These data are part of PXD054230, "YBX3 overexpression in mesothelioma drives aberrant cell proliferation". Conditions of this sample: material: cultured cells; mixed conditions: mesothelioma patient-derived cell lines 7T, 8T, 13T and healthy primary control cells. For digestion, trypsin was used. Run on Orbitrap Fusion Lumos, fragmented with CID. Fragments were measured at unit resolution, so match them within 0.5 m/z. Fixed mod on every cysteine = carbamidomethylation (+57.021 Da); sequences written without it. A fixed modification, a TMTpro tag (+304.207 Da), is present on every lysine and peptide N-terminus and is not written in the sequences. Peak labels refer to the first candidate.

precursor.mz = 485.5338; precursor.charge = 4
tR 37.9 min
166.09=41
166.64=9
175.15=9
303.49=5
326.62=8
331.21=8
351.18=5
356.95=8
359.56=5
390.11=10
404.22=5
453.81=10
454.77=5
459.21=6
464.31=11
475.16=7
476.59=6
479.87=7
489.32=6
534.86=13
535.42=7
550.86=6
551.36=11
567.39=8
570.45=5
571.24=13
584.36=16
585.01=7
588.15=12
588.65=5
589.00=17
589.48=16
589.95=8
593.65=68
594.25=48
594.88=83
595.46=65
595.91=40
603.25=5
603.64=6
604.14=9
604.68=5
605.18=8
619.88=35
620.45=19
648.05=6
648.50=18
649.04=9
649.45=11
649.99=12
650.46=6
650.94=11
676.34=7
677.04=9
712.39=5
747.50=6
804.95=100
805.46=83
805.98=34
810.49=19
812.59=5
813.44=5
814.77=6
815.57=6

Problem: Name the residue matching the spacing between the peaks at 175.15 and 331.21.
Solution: Gap: 156.06 | Match: arginine (R) | Residue mass: 156.10

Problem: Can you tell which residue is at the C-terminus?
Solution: Residue: arginine (R).

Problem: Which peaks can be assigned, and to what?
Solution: 175.15 is y(1)+ | 331.21 is y(2)+ | 166.09 is y(2)++ | 588.15 is y(5)+ | 351.18 is y(6)++ | 534.86 is b(4)++ | 584.36 is b(5)++ | 619.88 is b(6)++ | 747.50 is b(9)++ | 804.95 is b(10)++ | 571.24 is y(5)-NH3+

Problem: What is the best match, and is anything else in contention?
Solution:
- GKNCVAIAADRR - 99%

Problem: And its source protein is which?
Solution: Proteasome subunit beta type-3 (PSMB3, P49720), residues 16 to 27.

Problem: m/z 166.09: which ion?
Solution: That peak, m/z 166.09, is y(2)++: the last 2 residues (RR), charge 2+.

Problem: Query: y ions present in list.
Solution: y1, y2, y5 and y6.

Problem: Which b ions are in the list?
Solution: b4, b5, b6, b9 and b10.